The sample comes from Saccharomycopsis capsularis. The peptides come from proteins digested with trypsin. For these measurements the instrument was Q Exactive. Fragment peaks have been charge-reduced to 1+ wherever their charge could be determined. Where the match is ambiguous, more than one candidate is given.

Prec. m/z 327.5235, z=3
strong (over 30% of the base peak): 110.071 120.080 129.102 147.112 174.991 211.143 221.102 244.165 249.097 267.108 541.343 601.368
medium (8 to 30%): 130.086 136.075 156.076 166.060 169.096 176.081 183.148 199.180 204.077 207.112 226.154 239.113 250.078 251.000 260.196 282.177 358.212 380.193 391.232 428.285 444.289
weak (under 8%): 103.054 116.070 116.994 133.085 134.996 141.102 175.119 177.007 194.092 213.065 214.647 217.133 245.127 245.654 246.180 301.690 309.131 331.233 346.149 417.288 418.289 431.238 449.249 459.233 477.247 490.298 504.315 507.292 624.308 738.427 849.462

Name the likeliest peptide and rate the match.
IEHPLFPK (prob. 99%)

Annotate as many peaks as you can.
y1+ at 147.112 | y2+ at 244.165 | y3+ at 391.232 | y4+ at 504.315 | y5+ at 601.368 | y6+ at 738.427 | b3+ at 380.193 | b4+ at 477.247 | y1-H2O+ at 129.102 | y1-NH3+ at 130.086 | y2-H2O+ at 226.154 | y7-H2O+ at 849.462 | b4-H2O+ at 459.233 | a4+ at 449.249 | int. PLF at 358.212 | immonium H at 110.071 | immonium F at 120.080

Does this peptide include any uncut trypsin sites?
Count: 0.

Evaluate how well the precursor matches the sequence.
The calculated value is m/z 327.5236, and the resulting error is -0.4 ppm.

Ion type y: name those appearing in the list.
y1, y2, y3, y4, y5 and y6.

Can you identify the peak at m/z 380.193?
The signal at m/z 380.193 is annotated b3+: the first 3 residues (IEH), charge 1+.